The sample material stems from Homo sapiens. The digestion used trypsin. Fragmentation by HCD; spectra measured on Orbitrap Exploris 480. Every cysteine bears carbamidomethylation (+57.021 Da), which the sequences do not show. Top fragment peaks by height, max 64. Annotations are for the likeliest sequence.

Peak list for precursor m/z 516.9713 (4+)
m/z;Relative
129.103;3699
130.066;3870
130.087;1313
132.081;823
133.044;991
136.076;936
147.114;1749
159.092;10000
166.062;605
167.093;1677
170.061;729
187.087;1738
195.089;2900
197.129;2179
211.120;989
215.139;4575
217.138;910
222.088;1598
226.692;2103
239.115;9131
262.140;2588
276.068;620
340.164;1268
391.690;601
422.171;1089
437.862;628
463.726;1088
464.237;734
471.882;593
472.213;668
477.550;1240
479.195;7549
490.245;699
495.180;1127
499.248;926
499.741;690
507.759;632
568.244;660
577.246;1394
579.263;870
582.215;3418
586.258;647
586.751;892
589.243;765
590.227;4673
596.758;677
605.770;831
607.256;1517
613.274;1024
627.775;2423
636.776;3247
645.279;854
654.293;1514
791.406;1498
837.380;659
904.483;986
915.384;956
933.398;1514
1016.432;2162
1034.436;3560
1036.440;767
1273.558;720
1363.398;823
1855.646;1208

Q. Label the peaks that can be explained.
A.
mz,ion
147.114,y1 +K
262.140,y2 +D
422.171,y3 +C
479.195,y4 +G
607.256,y5 +Q
239.115,b2 +TH
340.164,b3 +T
463.726,b8(2+)
499.248,b9(2+) +A
579.263,b10(2+) +C
636.776,b11(2+) +D
129.103,y1-H2O
130.087,y1-NH3
589.243,y5-H2O
590.227,y5-NH3
490.245,b9-H2O(2+)
627.775,b11-H2O(2+)
211.120,a2
276.068,CD internal
133.044,immonium C(cam)
159.092,immonium W

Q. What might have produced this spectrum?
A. THTGERPFACDWQGCDK 99%